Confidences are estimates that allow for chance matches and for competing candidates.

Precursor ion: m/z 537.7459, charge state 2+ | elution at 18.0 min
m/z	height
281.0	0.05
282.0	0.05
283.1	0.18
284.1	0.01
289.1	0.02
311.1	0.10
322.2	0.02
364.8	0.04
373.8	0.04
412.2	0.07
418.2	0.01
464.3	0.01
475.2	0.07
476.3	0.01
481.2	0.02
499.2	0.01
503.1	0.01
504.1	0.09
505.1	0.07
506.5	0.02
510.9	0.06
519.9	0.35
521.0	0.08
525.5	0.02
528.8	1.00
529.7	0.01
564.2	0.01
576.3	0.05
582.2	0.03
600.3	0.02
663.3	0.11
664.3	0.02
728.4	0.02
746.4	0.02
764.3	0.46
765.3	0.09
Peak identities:
* 418.2 = y3
* 475.2 = y4
* 576.3 = y5
* 663.3 = y6
* 764.3 = y7
* 311.1 = b2
* 412.2 = b3
* 499.2 = b4
* 600.3 = b5
* 582.2 = b5-H2O
* 283.1 = a2
* 528.8 = prec-H2O(2+)
* 476.3 = y4 isotope
* 664.3 = y6 isotope
* 765.3 = y7 isotope
Sequences that fit:
1) FYTSTGENR (99%)
Modifications: none
Molecular formula: C46H67N13O17
Calculated monoisotopic mass: 1073.4778 Da
Error: -0.5 ppm
Backbone bonds with an ion: 5 of 8
Measured neutral mass: 1073.477 Da
Residues the ladder does not order: F1-Y2, E7-R9

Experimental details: Metaproteomics of a methanogenic limonene-degrading enrichment culture containing Methanosaeta and the Omnitrophica (OP3) epibiont Candidatus Velamenicoccus archaeovorus, to study its predatory metabolism. Two replicate cultures were split by differential centrifugation into three cell fractions (10kS cells, 100S aggregates, 100S cells), each separated by SDS-PAGE into 10 gel slices. Experimental condition: run type: fraction series; organism: Methanosaeta and Candidatus Velamenicoccus archaeovorus (enrichment culture); material: cells; medium: methanogenic medium with limonene as carbon source; fraction: gel slice 02. Peptides were produced with trypsin as the protease. MS2 spectra: CID, acquired on LTQ Orbitrap Velos. Fragment tolerance: 0.5 m/z.